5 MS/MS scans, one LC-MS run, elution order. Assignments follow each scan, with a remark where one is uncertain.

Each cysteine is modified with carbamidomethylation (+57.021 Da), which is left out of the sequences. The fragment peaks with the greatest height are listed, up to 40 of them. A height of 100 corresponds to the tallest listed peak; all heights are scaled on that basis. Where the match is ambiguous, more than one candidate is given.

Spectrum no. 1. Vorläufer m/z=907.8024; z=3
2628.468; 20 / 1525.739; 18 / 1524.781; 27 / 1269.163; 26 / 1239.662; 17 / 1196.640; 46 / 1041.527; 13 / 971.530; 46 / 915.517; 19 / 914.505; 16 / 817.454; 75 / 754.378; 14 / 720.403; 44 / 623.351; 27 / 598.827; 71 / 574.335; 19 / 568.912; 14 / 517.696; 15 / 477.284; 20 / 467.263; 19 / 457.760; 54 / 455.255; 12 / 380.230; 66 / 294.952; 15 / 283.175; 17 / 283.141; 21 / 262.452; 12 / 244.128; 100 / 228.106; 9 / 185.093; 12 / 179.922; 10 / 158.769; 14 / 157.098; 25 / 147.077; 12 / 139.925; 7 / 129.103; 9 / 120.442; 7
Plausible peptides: {"SPPGKPQGPPPQGGNQPQGPPPPPGKPQ picked at isotope +1": "70%", "SPPGKPQGPPPQGGN[Deamidated]QPQGPPPPPGKPQ": "5%", "SPPGKPQ[Deamidated]GPPPQGGNQPQGPPPPPGKPQ": "5%", "SPPGKPQGPPPQGGNQ[Deamidated]PQGPPPPPGKPQ": "5%"}
Neutral mass: 2720.385 Da (M+1 peak)
Ion assignments (best match):
2628.468; 20 = n/a / 1525.739; 18 = n/a / 1524.781; 27 = b16 / 1269.163; 26 = n/a / 1239.662; 17 = n/a / 1196.640; 46 = y12 / 1041.527; 13 = n/a / 971.530; 46 = y10 / 915.517; 19 = n/a / 914.505; 16 = y9 / 817.454; 75 = y8 / 754.378; 14 = b16-NH3++ / 720.403; 44 = y7 / 623.351; 27 = y6 / 598.827; 71 = y12++ / 574.335; 19 = internal PPPPGK / 568.912; 14 = n/a / 517.696; 15 = n/a / 477.284; 20 = internal PPGKP / 467.263; 19 = b5 / 457.760; 54 = y9++ / 455.255; 12 = n/a / 380.230; 66 = internal PPGK / 294.952; 15 = n/a / 283.175; 17 = internal PGK / 283.141; 21 = internal PQG / 262.452; 12 = n/a / 244.128; 100 = y2 / 228.106; 9 = n/a / 185.093; 12 = b2 / 179.922; 10 = n/a / 158.769; 14 = n/a / 157.098; 25 = a2 / 147.077; 12 = y1 / 139.925; 7 = n/a / 129.103; 9 = n/a / 120.442; 7 = n/a

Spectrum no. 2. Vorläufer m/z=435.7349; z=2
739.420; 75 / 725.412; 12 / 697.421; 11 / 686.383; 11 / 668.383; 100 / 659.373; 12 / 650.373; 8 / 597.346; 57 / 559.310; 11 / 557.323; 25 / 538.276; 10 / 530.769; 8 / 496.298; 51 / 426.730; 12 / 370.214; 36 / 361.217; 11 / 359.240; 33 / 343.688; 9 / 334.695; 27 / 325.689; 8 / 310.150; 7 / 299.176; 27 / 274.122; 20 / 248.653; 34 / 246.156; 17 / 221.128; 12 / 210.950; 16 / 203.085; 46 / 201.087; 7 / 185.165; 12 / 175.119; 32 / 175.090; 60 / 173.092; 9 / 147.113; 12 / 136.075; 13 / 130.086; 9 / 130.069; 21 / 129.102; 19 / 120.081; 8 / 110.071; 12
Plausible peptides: {"MAATHIAR": "99%"}
Modifications: none
Formula: C36H63N13O10S
Monoisotopic mass: 869.4542 Da
From protein: Transcription initiation factor IIB (GTF2B, Q00403)
Species: Homo sapiens
Neutral mass: 869.455 Da
Ion assignments:
739.420; 75 = y7 / 725.412; 12 = n/a / 697.421; 11 = n/a / 686.383; 11 = n/a / 668.383; 100 = y6 / 659.373; 12 = n/a / 650.373; 8 = y6-H2O / 597.346; 57 = y5 / 559.310; 11 = n/a / 557.323; 25 = n/a / 538.276; 10 = n/a / 530.769; 8 = n/a / 496.298; 51 = y4 / 426.730; 12 = precursor-H2O++ / 370.214; 36 = y7++ / 361.217; 11 = n/a / 359.240; 33 = y3 / 343.688; 9 = n/a / 334.695; 27 = y6++ / 325.689; 8 = y6-H2O++ / 310.150; 7 = internal ATH / 299.176; 27 = y5++ / 274.122; 20 = b3 / 248.653; 34 = y4++ / 246.156; 17 = y2 / 221.128; 12 = n/a / 210.950; 16 = n/a / 203.085; 46 = b2 / 201.087; 7 = n/a / 185.165; 12 = n/a / 175.119; 32 = y1 / 175.090; 60 = a2 / 173.092; 9 = internal AT / 147.113; 12 = n/a / 136.075; 13 = n/a / 130.086; 9 = n/a / 130.069; 21 = n/a / 129.102; 19 = n/a / 120.081; 8 = n/a / 110.071; 12 = imm(H)

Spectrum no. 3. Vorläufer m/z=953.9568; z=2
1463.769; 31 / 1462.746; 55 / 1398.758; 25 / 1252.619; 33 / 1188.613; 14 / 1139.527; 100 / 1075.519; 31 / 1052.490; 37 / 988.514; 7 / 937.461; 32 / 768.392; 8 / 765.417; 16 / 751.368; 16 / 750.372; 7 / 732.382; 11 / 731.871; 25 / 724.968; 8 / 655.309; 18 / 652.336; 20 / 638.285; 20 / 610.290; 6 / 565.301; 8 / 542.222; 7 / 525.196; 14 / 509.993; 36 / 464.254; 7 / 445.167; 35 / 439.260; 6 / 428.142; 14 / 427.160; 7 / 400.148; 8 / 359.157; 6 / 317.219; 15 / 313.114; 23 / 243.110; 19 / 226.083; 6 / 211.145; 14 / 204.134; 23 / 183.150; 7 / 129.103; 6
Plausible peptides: {"DSQNPLLSDGDLSTM[Oxidation]IGK": "99%"}
Modifications: oxidation on M15
Formula: C78H131N21O32S
Monoisotopic mass: 1905.8990 Da
From protein: Transcription initiation factor IIB (GTF2B, Q00403)
Species: Homo sapiens
Neutral mass: 1905.899 Da
Ion assignments:
1463.769; 31 = n/a / 1462.746; 55 = y14 / 1398.758; 25 = n/a / 1252.619; 33 = y12 / 1188.613; 14 = y12-CH4SO / 1139.527; 100 = y11 / 1075.519; 31 = n/a / 1052.490; 37 = y10 / 988.514; 7 = n/a / 937.461; 32 = y9 / 768.392; 8 = b7 / 765.417; 16 = y7 / 751.368; 16 = b7-NH3 / 750.372; 7 = b7-H2O / 732.382; 11 = n/a / 731.871; 25 = y14++ / 724.968; 8 = n/a / 655.309; 18 = b6 / 652.336; 20 = y6 / 638.285; 20 = b6-NH3 / 610.290; 6 = n/a / 565.301; 8 = y5 / 542.222; 7 = b5 / 525.196; 14 = b5-NH3 / 509.993; 36 = n/a / 464.254; 7 = y4 / 445.167; 35 = b4 / 439.260; 6 = n/a / 428.142; 14 = b4-NH3 / 427.160; 7 = b4-H2O / 400.148; 8 = n/a / 359.157; 6 = n/a / 317.219; 15 = y3 / 313.114; 23 = b3-H2O / 243.110; 19 = internal QN / 226.083; 6 = n/a / 211.145; 14 = internal PL / 204.134; 23 = y2 / 183.150; 7 = internal PL-CO / 129.103; 6 = y1-H2O

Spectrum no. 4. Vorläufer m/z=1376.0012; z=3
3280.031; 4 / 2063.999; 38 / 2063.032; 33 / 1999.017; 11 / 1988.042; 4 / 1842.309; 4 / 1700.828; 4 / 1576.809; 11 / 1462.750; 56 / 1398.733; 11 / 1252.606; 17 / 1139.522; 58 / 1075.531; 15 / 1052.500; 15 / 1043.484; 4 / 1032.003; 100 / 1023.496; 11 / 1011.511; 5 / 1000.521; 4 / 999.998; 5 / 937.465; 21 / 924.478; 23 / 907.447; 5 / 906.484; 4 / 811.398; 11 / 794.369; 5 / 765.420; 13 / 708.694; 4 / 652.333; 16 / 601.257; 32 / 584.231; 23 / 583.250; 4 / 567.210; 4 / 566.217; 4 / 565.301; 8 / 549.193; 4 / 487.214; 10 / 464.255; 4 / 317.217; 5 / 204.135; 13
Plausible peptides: {"GSEWRTFSNDKATKDPSRVGDSQNPLLSDGDLSTM[Oxidation]IGK": "90%"}
Modifications: oxidation on M35
Formula: C173H277N51O64S
Monoisotopic mass: 4124.9709 Da
From protein: Transcription initiation factor IIB (GTF2B, Q00403)
Species: Homo sapiens
Neutral mass: 4124.982 Da
Ion assignments:
3280.031; 4 = n/a / 2063.999; 38 = b18 / 2063.032; 33 = y20 / 1999.017; 11 = n/a / 1988.042; 4 = n/a / 1842.309; 4 = n/a / 1700.828; 4 = n/a / 1576.809; 11 = y15 / 1462.750; 56 = y14 / 1398.733; 11 = n/a / 1252.606; 17 = y12 / 1139.522; 58 = y11 / 1075.531; 15 = y11-CH4SO / 1052.500; 15 = y10 / 1043.484; 4 = n/a / 1032.003; 100 = y20++ / 1023.496; 11 = b18-H2O++ / 1011.511; 5 = n/a / 1000.521; 4 = n/a / 999.998; 5 = y20-CH4SO++ / 937.465; 21 = y9 / 924.478; 23 = n/a / 907.447; 5 = n/a / 906.484; 4 = n/a / 811.398; 11 = n/a / 794.369; 5 = n/a / 765.420; 13 = y7 / 708.694; 4 = n/a / 652.333; 16 = y6 / 601.257; 32 = n/a / 584.231; 23 = n/a / 583.250; 4 = n/a / 567.210; 4 = n/a / 566.217; 4 = n/a / 565.301; 8 = y5 / 549.193; 4 = n/a / 487.214; 10 = n/a / 464.255; 4 = y4 / 317.217; 5 = y3 / 204.135; 13 = y2

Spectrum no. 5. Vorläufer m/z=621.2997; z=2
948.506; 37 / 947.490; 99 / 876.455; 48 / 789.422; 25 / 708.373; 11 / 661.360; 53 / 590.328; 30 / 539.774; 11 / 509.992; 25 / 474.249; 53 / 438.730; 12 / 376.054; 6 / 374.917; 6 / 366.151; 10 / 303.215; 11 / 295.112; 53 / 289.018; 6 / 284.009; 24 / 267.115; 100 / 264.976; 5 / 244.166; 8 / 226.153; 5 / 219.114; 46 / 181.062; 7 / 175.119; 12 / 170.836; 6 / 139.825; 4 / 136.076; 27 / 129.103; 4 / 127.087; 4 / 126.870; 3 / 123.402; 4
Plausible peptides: {"YMASQASAEKR": "99%"}
Modifications: none
Formula: C51H84N16O18S
Monoisotopic mass: 1240.5870 Da
From protein: Transcription initiation factor IIB (GTF2B, Q00403)
Species: Homo sapiens
Neutral mass: 1240.585 Da
Ion assignments:
948.506; 37 = n/a / 947.490; 99 = y9 / 876.455; 48 = y8 / 789.422; 25 = y7 / 708.373; 11 = n/a / 661.360; 53 = y6 / 590.328; 30 = y5 / 539.774; 11 = y10++ / 509.992; 25 = n/a / 474.249; 53 = y9++ / 438.730; 12 = y8++ / 376.054; 6 = n/a / 374.917; 6 = n/a / 366.151; 10 = b3 / 303.215; 11 = y2 / 295.112; 53 = b2 / 289.018; 6 = n/a / 284.009; 24 = n/a / 267.115; 100 = a2 / 264.976; 5 = n/a / 244.166; 8 = n/a / 226.153; 5 = n/a / 219.114; 46 = n/a / 181.062; 7 = n/a / 175.119; 12 = y1 / 170.836; 6 = n/a / 139.825; 4 = n/a / 136.076; 27 = imm(Y) / 129.103; 4 = n/a / 127.087; 4 = n/a / 126.870; 3 = n/a / 123.402; 4 = n/a

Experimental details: Sampled organism(s): Homo sapiens. Fragmentation | HCD.